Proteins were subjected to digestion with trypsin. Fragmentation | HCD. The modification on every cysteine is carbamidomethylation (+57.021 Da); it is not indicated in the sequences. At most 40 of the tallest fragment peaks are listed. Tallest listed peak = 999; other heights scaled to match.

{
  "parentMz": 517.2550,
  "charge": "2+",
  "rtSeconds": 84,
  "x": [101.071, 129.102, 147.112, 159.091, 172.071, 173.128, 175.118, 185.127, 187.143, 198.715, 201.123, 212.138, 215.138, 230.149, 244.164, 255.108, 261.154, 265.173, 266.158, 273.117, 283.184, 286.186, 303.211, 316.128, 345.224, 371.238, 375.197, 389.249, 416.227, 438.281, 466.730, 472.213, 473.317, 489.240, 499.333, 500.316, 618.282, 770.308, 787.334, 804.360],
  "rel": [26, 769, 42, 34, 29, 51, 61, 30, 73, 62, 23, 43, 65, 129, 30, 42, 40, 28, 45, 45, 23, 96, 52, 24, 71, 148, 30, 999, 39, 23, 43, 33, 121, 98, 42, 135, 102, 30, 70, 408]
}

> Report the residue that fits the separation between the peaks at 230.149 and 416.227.
The gap equals 186.078 and corresponds to tryptophan (W), which has a residue mass of 186.079.

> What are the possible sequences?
{"TKWENNNK": "99%"}

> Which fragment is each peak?
  147.112 y1
  261.154 y2
  375.197 y3
  489.240 y4
  618.282 y5
  804.360 y6
  466.730 y7^2+
  230.149 b2
  416.227 b3
  129.102 y1-H2O
  472.213 y4-NH3
  787.334 y6-NH3
  212.138 b2-H2O
  159.091 imm(W)

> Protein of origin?
Gamma-taxilin (TXLNG, Q9NUQ3), residues 401 to 408.

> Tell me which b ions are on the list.
b2 and b3.

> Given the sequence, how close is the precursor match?
Theory gives m/z 517.2567; the error is then -3.3 ppm.